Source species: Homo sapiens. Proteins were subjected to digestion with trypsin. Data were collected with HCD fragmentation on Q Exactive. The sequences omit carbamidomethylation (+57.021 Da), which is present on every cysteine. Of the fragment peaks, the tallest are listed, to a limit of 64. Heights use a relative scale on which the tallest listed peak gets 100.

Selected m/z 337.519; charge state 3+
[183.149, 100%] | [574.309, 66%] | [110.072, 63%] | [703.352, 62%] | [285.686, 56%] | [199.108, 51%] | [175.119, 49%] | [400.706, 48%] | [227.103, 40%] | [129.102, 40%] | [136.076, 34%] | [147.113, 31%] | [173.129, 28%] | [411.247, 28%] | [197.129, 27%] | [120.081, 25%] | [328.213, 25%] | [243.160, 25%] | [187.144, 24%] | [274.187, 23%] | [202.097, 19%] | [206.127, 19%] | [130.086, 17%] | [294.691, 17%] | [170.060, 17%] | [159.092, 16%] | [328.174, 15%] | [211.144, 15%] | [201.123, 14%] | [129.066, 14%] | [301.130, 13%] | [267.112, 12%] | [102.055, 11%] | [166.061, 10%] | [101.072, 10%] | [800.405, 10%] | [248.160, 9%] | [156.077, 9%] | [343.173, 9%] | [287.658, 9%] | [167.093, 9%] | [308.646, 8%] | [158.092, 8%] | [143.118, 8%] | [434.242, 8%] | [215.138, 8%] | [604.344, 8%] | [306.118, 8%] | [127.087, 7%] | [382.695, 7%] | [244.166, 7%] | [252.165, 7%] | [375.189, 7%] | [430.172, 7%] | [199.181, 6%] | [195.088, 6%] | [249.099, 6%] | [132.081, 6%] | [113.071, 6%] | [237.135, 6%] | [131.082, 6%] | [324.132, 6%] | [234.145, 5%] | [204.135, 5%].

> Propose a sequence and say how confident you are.
PLPEYHVR, very high

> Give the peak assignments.
102.055 imm. E, 110.072 imm. H, 136.076 imm. Y, 158.092 y1-NH3, 175.119 y1, 183.149 a2, 199.108 int(PE-CO), 206.127 y3(2+), 211.144 b2, 227.103 int(PE), 237.135 int(HV), 274.187 y2, 287.658 y4(2+), 301.130 int(YH), 343.173 y5-H2O(2+), 400.706 y6(2+), 411.247 y3, 430.172 int(EYH), 574.309 y4, 703.352 y5, 800.405 y6

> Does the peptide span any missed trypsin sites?
None present.

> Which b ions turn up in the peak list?
b2.

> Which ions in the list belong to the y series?
y1, y2, y3, y4, y5 and y6.